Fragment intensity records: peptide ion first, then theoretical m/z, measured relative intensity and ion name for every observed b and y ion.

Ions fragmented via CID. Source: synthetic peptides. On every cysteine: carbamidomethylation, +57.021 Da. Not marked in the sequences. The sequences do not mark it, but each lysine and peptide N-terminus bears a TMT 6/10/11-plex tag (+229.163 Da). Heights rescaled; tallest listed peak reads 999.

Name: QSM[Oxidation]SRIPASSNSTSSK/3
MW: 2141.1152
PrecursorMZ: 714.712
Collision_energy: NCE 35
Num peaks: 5
550.340 999 y(3)
651.387 999 y(4)
679.328 999 b(4)
852.462 999 y(6)
892.954 999 y(15)(2+)

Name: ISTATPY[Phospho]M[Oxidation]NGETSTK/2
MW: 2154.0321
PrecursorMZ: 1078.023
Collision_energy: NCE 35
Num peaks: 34
343.254 120 b(1)
376.276 160 y(1)
430.286 90 b(2)
477.323 60 y(2)
531.334 200 b(3)
556.776 10 y(8)(2+)
564.355 110 y(3)
602.371 370 b(4)
665.403 240 y(4)
678.291 10 y(9)(2+)
703.419 999 b(5)
726.818 20 y(10)(2+)
777.341 60 y(11)(2+)
794.446 40 y(5)
800.472 50 b(6)
812.860 10 y(12)(2+)
851.467 110 y(6)
863.384 30 y(13)(2+)
906.900 20 y(14)(2+)
965.510 110 y(7)
1043.501 70 b(7)
1112.546 30 y(8)
1190.537 30 b(8)
1304.579 50 b(9)
1355.575 70 y(9)
1361.601 10 b(10)
1452.628 839 y(10)
1490.644 130 b(11)
1553.676 260 y(11)
1591.691 10 b(12)
1624.713 70 y(12)
1678.723 10 b(13)
1725.760 40 y(13)
1812.792 80 y(14)

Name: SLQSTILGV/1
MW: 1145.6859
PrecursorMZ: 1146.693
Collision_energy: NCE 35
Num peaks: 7
430.286 130 b(2)
558.345 304 b(3)
645.377 217 b(4)
746.425 695 b(5)
859.509 999 b(6)
972.593 782 b(7)
1029.614 174 b(8)

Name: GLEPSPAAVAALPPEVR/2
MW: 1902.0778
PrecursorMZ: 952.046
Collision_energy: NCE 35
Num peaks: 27
274.187 40 y(2)
287.192 60 b(1)
400.276 160 b(2)
500.283 40 y(4)
529.318 609 b(3)
597.336 579 y(5)
626.371 30 b(4)
710.420 90 y(6)
713.403 130 b(5)
781.457 90 y(7)
852.494 140 y(8)
881.493 80 b(7)
952.530 30 b(8)
1022.599 60 y(10)
1051.599 130 b(9)
1093.636 20 y(11)
1122.636 110 b(10)
1190.689 230 y(12)
1193.673 250 b(11)
1277.721 40 y(13)
1306.757 639 b(12)
1374.774 999 y(14)
1403.810 10 b(13)
1503.817 110 y(15)
1616.901 30 y(16)
1629.905 70 b(15)
1728.973 40 b(16)

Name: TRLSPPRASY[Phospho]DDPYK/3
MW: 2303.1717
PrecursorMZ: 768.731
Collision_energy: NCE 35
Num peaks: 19
376.276 70 y(1)
487.319 10 b(2)
519.325 40 b(7)(2+)
539.339 10 y(2)
555.241 20 y(6)(2+)
598.757 10 y(7)(2+)
600.403 10 b(3)
636.392 649 y(3)
687.435 60 b(4)
712.326 20 y(9)(2+)
719.874 80 b(10)(2+)
751.419 200 y(4)
760.853 40 y(10)(2+)
777.387 80 b(11)(2+)
809.379 50 y(11)(2+)
834.901 999 b(12)(2+)
852.895 10 y(12)(2+)
909.437 10 y(13)(2+)
964.959 10 b(14)(2+)

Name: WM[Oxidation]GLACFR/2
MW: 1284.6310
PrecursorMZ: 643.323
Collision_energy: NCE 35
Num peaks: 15
277.131 14 y(4)(2+)
322.187 205 y(2)
362.184 27 y(6)(2+)
416.250 958 b(1)
482.218 274 y(3)
553.255 958 y(4)
563.285 452 b(2)
620.306 575 b(3)
666.339 164 y(5)
723.361 821 y(6)
733.390 520 b(4)
804.428 999 b(5)
870.396 630 y(7)
964.458 862 b(6)
1111.527 630 b(7)

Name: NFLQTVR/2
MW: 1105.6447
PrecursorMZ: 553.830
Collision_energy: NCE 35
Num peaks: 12
175.119 592 y(1)
274.187 166 y(2)
344.213 500 b(1)
375.235 130 y(3)
491.282 740 b(2)
503.294 240 y(4)
604.366 870 b(3)
616.378 370 y(5)
732.424 999 b(4)
763.446 611 y(6)
833.472 925 b(5)
932.540 721 b(6)

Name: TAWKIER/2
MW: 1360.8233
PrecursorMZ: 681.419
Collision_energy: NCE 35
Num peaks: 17
304.162 47 y(2)
331.218 235 b(1)
387.755 24 y(4)(2+)
402.255 235 b(2)
417.246 71 y(3)
473.300 376 b(4)(2+)
480.795 71 y(5)(2+)
516.314 200 y(6)(2+)
529.842 388 b(5)(2+)
588.334 153 b(3)
594.363 964 b(6)(2+)
774.503 188 y(4)
945.592 200 b(4)
960.583 282 y(5)
1031.620 458 y(6)
1058.676 165 b(5)
1187.719 999 b(6)

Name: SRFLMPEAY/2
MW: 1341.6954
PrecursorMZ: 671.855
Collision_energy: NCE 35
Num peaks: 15
253.118 20 y(2)
367.232 40 b(4)(2+)
432.752 130 b(5)(2+)
473.303 30 b(2)
479.214 160 y(4)
481.278 80 b(6)(2+)
545.799 999 b(7)(2+)
581.318 699 b(8)(2+)
610.254 50 y(5)
620.372 10 b(3)
733.456 70 b(4)
864.496 360 b(5)
1026.508 10 y(8)
1090.592 90 b(7)
1161.629 30 b(8)

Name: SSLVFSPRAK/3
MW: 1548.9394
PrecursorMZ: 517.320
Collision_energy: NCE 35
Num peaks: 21
188.642 20 y(1)(2+)
317.202 100 b(1)
350.737 350 y(4)(2+)
376.276 430 y(1)
394.253 140 y(5)(2+)
404.234 210 b(2)
447.313 649 y(2)
467.787 40 y(6)(2+)
517.318 50 b(3)
552.324 190 b(8)(2+)
573.863 270 y(8)(2+)
587.843 120 b(9)(2+)
603.414 20 y(3)
616.387 999 b(4)
617.379 839 y(9)(2+)
700.467 50 y(4)
763.455 440 b(5)
787.499 40 y(5)
850.487 330 b(6)
934.567 70 y(6)
1033.636 30 y(7)

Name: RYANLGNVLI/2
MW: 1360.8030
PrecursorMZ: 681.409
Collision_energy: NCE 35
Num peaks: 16
245.186 30 y(2)
344.254 20 y(3)
386.271 20 b(1)
424.253 30 b(5)(2+)
452.764 40 b(6)(2+)
509.785 649 b(7)(2+)
549.335 10 b(2)
559.319 999 b(8)(2+)
615.861 829 b(9)(2+)
620.372 30 b(3)
734.415 50 b(4)
847.499 40 b(5)
904.520 40 b(6)
1018.563 140 b(7)
1117.632 150 b(8)
1230.716 20 b(9)

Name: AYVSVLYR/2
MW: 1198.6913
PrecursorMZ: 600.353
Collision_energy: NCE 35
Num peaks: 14
175.119 120 y(1)
301.207 280 b(1)
338.182 50 y(2)
451.266 70 y(3)
464.271 240 b(2)
550.335 100 y(4)
563.339 230 b(3)
637.367 200 y(5)
650.371 300 b(4)
736.435 220 y(6)
749.440 659 b(5)
862.524 999 b(6)
899.499 430 y(7)
1025.587 300 b(7)

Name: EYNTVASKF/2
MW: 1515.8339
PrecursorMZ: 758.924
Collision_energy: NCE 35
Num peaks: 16
359.213 430 b(1)
498.290 10 y(7)(2+)
522.276 290 b(2)
523.344 220 y(2)
610.376 490 y(3)
636.319 340 b(3)
676.385 999 b(8)(2+)
681.413 999 y(4)
737.367 659 b(4)
780.482 370 y(5)
836.435 529 b(5)
881.529 360 y(6)
907.472 500 b(6)
994.504 190 b(7)
995.572 480 y(7)
1158.636 619 y(8)

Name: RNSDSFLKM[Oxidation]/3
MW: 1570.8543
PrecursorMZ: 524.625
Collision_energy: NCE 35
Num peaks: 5
351.690 999 b(4)(2+)
468.740 105 b(6)(2+)
493.265 158 y(6)(2+)
703.911 105 b(8)(2+)
870.496 105 y(5)